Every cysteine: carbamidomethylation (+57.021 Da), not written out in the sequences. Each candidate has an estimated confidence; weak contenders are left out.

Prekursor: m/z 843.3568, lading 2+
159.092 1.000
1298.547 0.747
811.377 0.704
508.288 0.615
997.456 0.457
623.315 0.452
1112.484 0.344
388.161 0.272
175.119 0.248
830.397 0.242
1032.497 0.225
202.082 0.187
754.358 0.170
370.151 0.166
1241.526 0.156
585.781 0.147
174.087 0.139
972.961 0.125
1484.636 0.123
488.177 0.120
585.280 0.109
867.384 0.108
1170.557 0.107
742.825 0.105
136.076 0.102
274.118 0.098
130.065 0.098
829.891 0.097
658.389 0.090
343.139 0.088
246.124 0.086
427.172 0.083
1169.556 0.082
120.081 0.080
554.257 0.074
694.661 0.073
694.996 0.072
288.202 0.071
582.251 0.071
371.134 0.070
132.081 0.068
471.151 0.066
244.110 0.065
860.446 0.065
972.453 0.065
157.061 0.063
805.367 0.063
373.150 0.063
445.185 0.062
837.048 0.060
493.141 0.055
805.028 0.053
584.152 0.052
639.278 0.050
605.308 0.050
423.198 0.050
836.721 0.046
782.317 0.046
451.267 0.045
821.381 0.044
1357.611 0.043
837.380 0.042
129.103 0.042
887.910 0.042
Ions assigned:
175.12	y1 +R
288.20	y2 +L
451.27	y3 +Y
508.29	y4 +G
623.32	y5 +N(deam)
754.36	y6 +M
811.38	y7 +G
997.46	y8 +W
1112.48	y9 +D
1241.53	y10 +E
1298.55	y11 +G
1484.64	y12 +W
202.08	b2 +NS
388.16	b3 +W
445.19	b4 +G
370.15	b3-H2O
371.13	b3-NH3
427.17	b4-H2O
174.09	a2
244.11	internal WG
246.12	internal SW-CO
274.12	internal SW
373.15	internal WGE
488.18	internal WGED
136.08	Imm-Y
159.09	Imm-W
Ranking:
- NSWGEDWGMN(deam)GYLR [high, 99%]
Chemical formula: C74H100N20O24S; Monoisotopic mass: 1684.6940 Da; Precursor mass error: +3.0 ppm; Matched intensity: 68%; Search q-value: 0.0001; Organism: Psylliodes chrysocephalus; Measured neutral mass: 1684.699 Da; Order taken from the database: N1-S2

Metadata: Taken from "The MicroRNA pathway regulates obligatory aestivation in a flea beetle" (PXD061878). The biological material was derived from Psylliodes chrysocephalus. Sample conditions: material: whole body, adult females (pool of 4). Digestion of the proteins employed trypsin. Instrument: Q Exactive, HCD.